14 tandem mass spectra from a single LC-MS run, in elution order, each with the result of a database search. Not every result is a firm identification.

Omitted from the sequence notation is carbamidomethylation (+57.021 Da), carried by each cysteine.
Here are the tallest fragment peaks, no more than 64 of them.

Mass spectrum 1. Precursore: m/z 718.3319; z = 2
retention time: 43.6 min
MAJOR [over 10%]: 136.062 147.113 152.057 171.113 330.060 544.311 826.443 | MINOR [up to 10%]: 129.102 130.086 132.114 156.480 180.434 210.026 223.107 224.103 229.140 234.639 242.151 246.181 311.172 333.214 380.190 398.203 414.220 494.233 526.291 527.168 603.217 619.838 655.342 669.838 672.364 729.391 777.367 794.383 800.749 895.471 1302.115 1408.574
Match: LGASNS(ph)PGQPNSVK
Confidence: 90%
Other contenders: LGAS(ph)NSPGQPNSVK - 5%
Positional isomers that this scan does not fully resolve.
Modified residues: phosphorylation on S6
Cleavages seen: 9 of 13
Protein: RNA-binding protein 25 (RBM25, P49756)
Organism: Homo sapiens
Peak assignments (top candidate): 129.102 = y1-H2O | 130.086 = y1-NH3 | 147.113 = y1 | 171.113 = b2 | 242.151 = b3 | 246.181 = y2 | 311.172 = b4-H2O | 333.214 = y3 | 380.190 = int(PGQP) | 398.203 = int(PNSV) | 494.233 = int(PGQPN) | 544.311 = y5 | 655.342 = y6-NH3 | 672.364 = y6 | 729.391 = y7 | 794.383 = b9-H3PO4 | 826.443 = y8 | 895.471 = y9-H3PO4

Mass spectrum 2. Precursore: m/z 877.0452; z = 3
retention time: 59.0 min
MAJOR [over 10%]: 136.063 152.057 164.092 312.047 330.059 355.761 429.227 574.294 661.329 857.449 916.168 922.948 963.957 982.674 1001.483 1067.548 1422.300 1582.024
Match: ASS(ph)DGEGTMSRPASVDGSPVSPSTNR
Confidence: 25%
Other contenders: AS(ph)SDGEGTMSRPASVDGSPVSPSTNR - 20%; ASSDGEGT(ph)MSRPASVDGSPVSPSTNR - 10%
Positional isomers that this scan does not fully resolve.
Peak assignments (top candidate): 429.227 = y8(2+) | 574.294 = y5 | 661.329 = y6 | 857.449 = y8 | 922.948 = y18(2+)

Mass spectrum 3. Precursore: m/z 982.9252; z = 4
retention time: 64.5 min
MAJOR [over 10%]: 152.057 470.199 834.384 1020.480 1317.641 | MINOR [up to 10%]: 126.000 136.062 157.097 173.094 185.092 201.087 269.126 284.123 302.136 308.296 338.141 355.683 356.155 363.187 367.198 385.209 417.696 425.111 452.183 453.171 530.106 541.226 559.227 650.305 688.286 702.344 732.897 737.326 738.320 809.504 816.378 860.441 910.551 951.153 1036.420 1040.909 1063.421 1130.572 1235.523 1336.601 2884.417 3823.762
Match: AETASQSQRS(ph)PISDNSGCDAPGNSNPSLSVPSSAESEK
Confidence: 50%
Other contenders: AETAS(ph)QSQRSPISDNSGCDAPGNSNPSLSVPSSAESEK - 15%; AETASQS(ph)QRSPISDNSGCDAPGNSNPSLSVPSSAESEK - 10%
Positional isomers that this scan does not fully resolve.
Peak assignments (top candidate): 157.097 = int(PS-CO) | 173.094 = a2 | 185.092 = int(PS) | 201.087 = b2 | 269.126 = int(PGN) | 284.123 = b3-H2O | 302.136 = b3 | 356.155 = int(PGNS) | 363.187 = y3 | 385.209 = int(PSLS) | 417.696 = y8(2+) | 470.199 = int(PGNSN) | 650.305 = y6 | 737.326 = y7 | 816.378 = y8-H2O | 834.384 = y8 | 1020.480 = y10 | 1036.420 = b19(2+) | 1063.421 = b20-NH3(2+) | 1317.641 = y13 | 1336.601 = b12

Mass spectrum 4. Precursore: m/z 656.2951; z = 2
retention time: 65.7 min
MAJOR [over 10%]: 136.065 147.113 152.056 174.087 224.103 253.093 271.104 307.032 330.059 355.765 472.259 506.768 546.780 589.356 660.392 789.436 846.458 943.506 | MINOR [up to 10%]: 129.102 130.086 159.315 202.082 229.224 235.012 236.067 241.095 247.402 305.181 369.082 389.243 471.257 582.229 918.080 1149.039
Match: NSS(ph)PGEASLLEK
Confidence: 98%
Modified residues: phosphorylation on S3
Cleavages seen: 8 of 11
Protein: Nucleolar protein 8 (NOL8, Q76FK4)
Organism: Homo sapiens
Peak assignments: 129.102 = y1-H2O | 130.086 = y1-NH3 | 147.113 = y1 | 174.087 = a2 | 202.082 = b2 | 271.104 = b3-H3PO4 | 369.082 = b3 | 389.243 = y3 | 472.259 = y9(2+) | 506.768 = y10-H3PO4(2+) | 589.356 = y5 | 660.392 = y6 | 789.436 = y7 | 846.458 = y8 | 943.506 = y9

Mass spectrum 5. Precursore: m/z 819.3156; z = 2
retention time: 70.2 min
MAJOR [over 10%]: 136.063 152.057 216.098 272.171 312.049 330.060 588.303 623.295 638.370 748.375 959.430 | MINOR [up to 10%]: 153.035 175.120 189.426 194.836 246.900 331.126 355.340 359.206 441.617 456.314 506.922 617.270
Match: SQDSYPGS(ph)PSLS(ph)PR
Confidence: 50%
Other contenders: SQDSYPGS(ph)PS(ph)LSPR - 40%
Positional isomers that this scan does not fully resolve.
Protein: Ran-binding protein 10 (RANBP10, Q6VN20)
Organism: Homo sapiens
Peak assignments (top candidate): 175.120 = y1 | 216.098 = b2 | 272.171 = y2 | 331.126 = b3 | 638.370 = y6-H3PO4 | 959.430 = y9-H3PO4

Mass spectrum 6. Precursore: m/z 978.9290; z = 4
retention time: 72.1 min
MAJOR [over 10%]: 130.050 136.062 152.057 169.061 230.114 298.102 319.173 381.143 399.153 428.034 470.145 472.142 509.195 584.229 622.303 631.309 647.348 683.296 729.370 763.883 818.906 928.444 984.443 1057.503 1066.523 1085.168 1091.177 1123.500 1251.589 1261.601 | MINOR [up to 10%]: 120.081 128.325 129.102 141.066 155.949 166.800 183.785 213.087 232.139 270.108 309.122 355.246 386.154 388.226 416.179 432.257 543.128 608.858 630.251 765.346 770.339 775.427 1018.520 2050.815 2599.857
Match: EGETQGVAFEHESPADFQNSQS(ph)PVQDQDKSQLSGR
Confidence: 85%
Modified residues: phosphorylation on S22
Cleavages seen: 9 of 34
Protein: RNA-binding protein 6 (RBM6, P78332)
Organism: Homo sapiens
Peak assignments: 120.081 = Imm-F | 169.061 = b2-H2O | 230.114 = int(TQ) | 232.139 = y2 | 298.102 = b3-H2O | 319.173 = y3 | 388.226 = y7(2+) | 399.153 = b4-H2O | 416.179 = int(GETQ) | 432.257 = y4 | 584.229 = b6-H2O | 622.303 = y11-H2O(2+) | 631.309 = y11(2+) | 647.348 = y6 | 683.296 = b7-H2O | 729.370 = y13(2+) | 763.883 = y14-H3PO4(2+) | 928.444 = y17-H3PO4(2+) | 1018.520 = y9 | 1123.500 = y30(3+) | 1261.601 = y11

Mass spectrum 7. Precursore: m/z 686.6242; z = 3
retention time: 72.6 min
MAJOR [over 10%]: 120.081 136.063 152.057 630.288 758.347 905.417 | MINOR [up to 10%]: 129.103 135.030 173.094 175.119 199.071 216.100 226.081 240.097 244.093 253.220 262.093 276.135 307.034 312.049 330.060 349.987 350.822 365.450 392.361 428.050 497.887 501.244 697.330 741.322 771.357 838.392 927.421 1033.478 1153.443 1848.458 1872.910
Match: NELRDS(ph)TEQFQEYYR
Confidence: 80%
Other contenders: NELRDST(ph)EQFQEYYR - 20%
Positional isomers that this scan does not fully resolve.
Protein: WD repeat-containing protein 47 (WDR47, O94967)
Organism: Homo sapiens
Peak assignments (top candidate): 120.081 = Imm-F | 175.119 = y1 | 216.100 = a2 | 226.081 = b2-H2O | 244.093 = b2 | 501.244 = y3 | 630.288 = y4 | 697.330 = b6-H3PO4 | 741.322 = y5-NH3 | 758.347 = y5 | 905.417 = y6 | 927.421 = b8-H3PO4 | 1033.478 = y7 | 1153.443 = b9

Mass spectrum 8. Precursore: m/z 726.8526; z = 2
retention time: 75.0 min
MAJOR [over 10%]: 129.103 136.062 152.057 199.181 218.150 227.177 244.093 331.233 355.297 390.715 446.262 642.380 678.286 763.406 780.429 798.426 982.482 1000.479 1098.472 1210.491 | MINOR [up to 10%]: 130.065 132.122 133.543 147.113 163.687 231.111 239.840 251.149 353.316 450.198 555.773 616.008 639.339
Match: LLQDSSS(ph)PVDLAK
Confidence: 65%
Other contenders: LLQDSS(ph)SPVDLAK - 30%; LLQDS(ph)SSPVDLAK - 5%
Positional isomers that this scan does not fully resolve.
Protein: Nuclear receptor coactivator 2 (NCOA2, Q15596)
Organism: Homo sapiens
Peak assignments (top candidate): 129.103 = y1-H2O | 147.113 = y1 | 199.181 = a2 | 218.150 = y2 | 227.177 = b2 | 244.093 = int(QD) | 331.233 = y3 | 446.262 = y4 | 642.380 = y6 | 798.426 = y8-H3PO4 | 1098.472 = y10

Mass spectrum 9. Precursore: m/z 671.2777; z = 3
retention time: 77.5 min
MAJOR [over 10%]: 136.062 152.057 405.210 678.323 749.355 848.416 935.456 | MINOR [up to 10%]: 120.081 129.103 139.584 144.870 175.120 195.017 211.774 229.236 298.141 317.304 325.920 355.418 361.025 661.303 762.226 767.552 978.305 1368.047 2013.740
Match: KGS(ph)S(ph)GNASEVSVACLTER
Confidence: 65%
Other contenders: KGS(ph)SGNAS(ph)EVSVACLTER - 10%; KGSS(ph)GNAS(ph)EVSVACLTER - 10%
Positional isomers that this scan does not fully resolve.
Protein: Cytospin-A (SPECC1L, Q69YQ0)
Organism: Homo sapiens
Peak assignments (top candidate): 175.120 = y1 | 405.210 = y3 | 661.303 = y5-NH3 | 678.323 = y5 | 749.355 = y6 | 762.226 = b7 | 848.416 = y7 | 935.456 = y8 | 978.305 = b9

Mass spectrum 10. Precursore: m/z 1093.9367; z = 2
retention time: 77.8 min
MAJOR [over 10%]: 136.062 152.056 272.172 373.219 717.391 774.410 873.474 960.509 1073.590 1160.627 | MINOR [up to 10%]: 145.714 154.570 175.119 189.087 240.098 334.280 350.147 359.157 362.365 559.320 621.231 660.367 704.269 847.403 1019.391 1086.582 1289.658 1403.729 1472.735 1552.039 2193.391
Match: TSS(ph)TCS(ph)NESLSVGGTSVTPR
Confidence: 65%
Other contenders: TSST(ph)CS(ph)NESLSVGGTSVTPR - 25%; TS(ph)STCS(ph)NESLSVGGTSVTPR - 5%
Positional isomers that this scan does not fully resolve.
Protein: TBC1 domain family member 4 (TBC1D4, O60343)
Organism: Homo sapiens
Peak assignments (top candidate): 175.119 = y1 | 189.087 = b2 | 272.172 = y2 | 359.157 = b4-H3PO4 | 373.219 = y3 | 559.320 = y5 | 660.367 = y6 | 717.391 = y7 | 774.410 = y8 | 873.474 = y9 | 960.509 = y10 | 1073.590 = y11 | 1160.627 = y12 | 1289.658 = y13 | 1472.735 = y15-H3PO4

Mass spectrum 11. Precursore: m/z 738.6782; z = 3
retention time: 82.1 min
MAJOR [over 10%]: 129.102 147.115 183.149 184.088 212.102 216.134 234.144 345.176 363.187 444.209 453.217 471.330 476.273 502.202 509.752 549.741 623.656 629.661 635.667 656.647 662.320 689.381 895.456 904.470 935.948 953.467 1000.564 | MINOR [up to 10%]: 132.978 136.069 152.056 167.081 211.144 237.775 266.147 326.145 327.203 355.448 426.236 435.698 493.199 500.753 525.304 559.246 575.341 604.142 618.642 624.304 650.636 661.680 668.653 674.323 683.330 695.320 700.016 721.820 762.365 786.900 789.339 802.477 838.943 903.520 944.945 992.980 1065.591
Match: LPNNS(ph)SRPST(ph)PTINVLESK
Confidence: 20%
Other contenders: LPNNSSRPS(ph)T(ph)PTINVLESK - 20%; LPNNS(ph)SRPS(ph)TPTINVLESK - 15%; LPNNSS(ph)RPST(ph)PTINVLESK - 15%
Positional isomers that this scan does not fully resolve.
Peak assignments (top candidate): 129.102 = y1-H2O | 147.115 = y1 | 183.149 = a2 | 211.144 = b2 | 212.102 = int(PN) | 216.134 = y2-H2O | 234.144 = y2 | 326.145 = int(PNN) | 327.203 = int(INV) | 345.176 = y3-H2O | 363.187 = y3 | 426.236 = int(PTIN) | 476.273 = y4 | 525.304 = int(PTINV) | 575.341 = y5 | 674.323 = y12-H2O(2+) | 683.330 = y12(2+) | 689.381 = y6 | 802.477 = y7 | 903.520 = y8 | 953.467 = y17-H3PO4(2+) | 1000.564 = y9

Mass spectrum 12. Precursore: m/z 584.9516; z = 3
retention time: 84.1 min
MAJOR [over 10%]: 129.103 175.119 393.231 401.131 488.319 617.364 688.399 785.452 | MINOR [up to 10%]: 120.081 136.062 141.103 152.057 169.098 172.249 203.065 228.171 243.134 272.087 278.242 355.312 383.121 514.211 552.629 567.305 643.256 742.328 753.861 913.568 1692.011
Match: SDS(ph)ELEVKPAESLLR
Confidence: 90%
Other contenders: S(ph)DSELEVKPAESLLR - 5%
Positional isomers that this scan does not fully resolve.
Modified residues: phosphorylation on S3
Cleavages seen: 6 of 14
Protein: Phosphatidate phosphatase LPIN2 (LPIN2, Q92539)
Organism: Homo sapiens
Peak assignments (top candidate): 141.103 = int(PA-CO) | 169.098 = int(PA) | 175.119 = y1 | 203.065 = b2 | 228.171 = int(VK) | 243.134 = int(EL) | 272.087 = b3-H3PO4 | 393.231 = y7(2+) | 401.131 = b4-H3PO4 | 488.319 = y4 | 514.211 = b5-H3PO4 | 617.364 = y5 | 643.256 = b6-H3PO4 | 688.399 = y6 | 742.328 = b7-H3PO4 | 785.452 = y7

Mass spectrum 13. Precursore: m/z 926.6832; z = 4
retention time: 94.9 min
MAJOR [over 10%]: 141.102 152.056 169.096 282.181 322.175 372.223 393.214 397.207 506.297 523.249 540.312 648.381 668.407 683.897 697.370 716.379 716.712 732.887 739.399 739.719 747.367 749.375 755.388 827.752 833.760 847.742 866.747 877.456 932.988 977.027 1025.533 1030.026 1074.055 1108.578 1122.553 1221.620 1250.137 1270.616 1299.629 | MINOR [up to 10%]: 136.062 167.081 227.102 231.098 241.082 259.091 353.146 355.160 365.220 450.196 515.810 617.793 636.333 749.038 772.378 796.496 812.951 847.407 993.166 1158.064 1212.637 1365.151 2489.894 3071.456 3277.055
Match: (pyro)-QLPALDGSLMGPES(ph)PPAQEEEAPVS(ph)PHKKPAPQK
Confidence: 80%
Other contenders: (pyro)-QLPALDGS(ph)LMGPESPPAQEEEAPVS(ph)PHKKPAPQK - 5%
Positional isomers that this scan does not fully resolve.
Protein: Protein KRI1 homolog (KRI1, Q8N9T8)
Organism: Homo sapiens
Peak assignments (top candidate): 141.102 = int(PA-CO) | 169.096 = int(PA) | 227.102 = int(PE) | 231.098 = int(EE-CO) | 241.082 = int(EE-H2O) | 259.091 = int(EE) | 282.181 = int(LPA) | 322.175 = b3 | 365.220 = a4 | 372.223 = y3 | 393.214 = b4 | 397.207 = int(PALD) | 506.297 = b5 | 515.810 = y9(2+) | 523.249 = int(PPAQE) | 540.312 = y5 | 648.381 = y12-H3PO4(2+) | 668.407 = y6 | 683.897 = y13-H3PO4(2+) | 697.370 = y12(2+) | 732.887 = y13(2+) | 747.367 = b8-H2O | 749.038 = y20(3+) | 796.496 = y7 | 877.456 = y16-H3PO4(2+) | 1025.533 = y19-H3PO4(2+) | 1074.055 = y20-H3PO4(2+) | 1270.616 = y23-H3PO4(2+)

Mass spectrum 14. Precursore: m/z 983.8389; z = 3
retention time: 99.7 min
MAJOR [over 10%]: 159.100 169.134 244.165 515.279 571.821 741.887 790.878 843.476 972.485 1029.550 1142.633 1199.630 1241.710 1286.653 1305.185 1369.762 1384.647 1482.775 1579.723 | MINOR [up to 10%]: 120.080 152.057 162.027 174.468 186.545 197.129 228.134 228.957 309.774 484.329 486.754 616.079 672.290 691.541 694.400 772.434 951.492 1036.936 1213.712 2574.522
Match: LIRPEYAWIVQPVSGAVYDRPGAS(ph)PK
Confidence: 90%
Modified residues: phosphorylation on S24
Cleavages seen: 7 of 25
Protein: Nuclear pore complex protein Nup160 (NUP160, Q12769)
Organism: Homo sapiens
Peak assignments: 169.134 = int(PV-CO) | 197.129 = int(PV) | 228.134 = int(VQ) | 244.165 = y2 | 515.279 = b8(2+) | 571.821 = b9(2+) | 694.400 = y7-H3PO4 | 741.887 = y15-H3PO4(2+) | 772.434 = b6 | 790.878 = y15(2+) | 843.476 = b7 | 972.485 = y9-H3PO4 | 1029.550 = b8 | 1142.633 = b9 | 1213.712 = a10 | 1241.710 = b10 | 1286.653 = y13-H3PO4 | 1369.762 = b11 | 1482.775 = y15-H3PO4

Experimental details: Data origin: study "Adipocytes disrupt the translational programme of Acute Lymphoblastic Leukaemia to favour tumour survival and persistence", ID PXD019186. The sample was taken from Homo sapiens. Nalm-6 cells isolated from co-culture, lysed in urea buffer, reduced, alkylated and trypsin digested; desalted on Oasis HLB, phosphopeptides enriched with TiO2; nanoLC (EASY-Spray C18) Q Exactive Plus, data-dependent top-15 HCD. Recorded for this sample: strain: Nalm-6; material: leukaemia cells isolated from co-culture; health: acute lymphoblastic leukaemia; medium: RPMI 1640 with 10% FBS; extract: phosphopeptides (TiO2 enrichment). Protein digestion was performed with trypsin.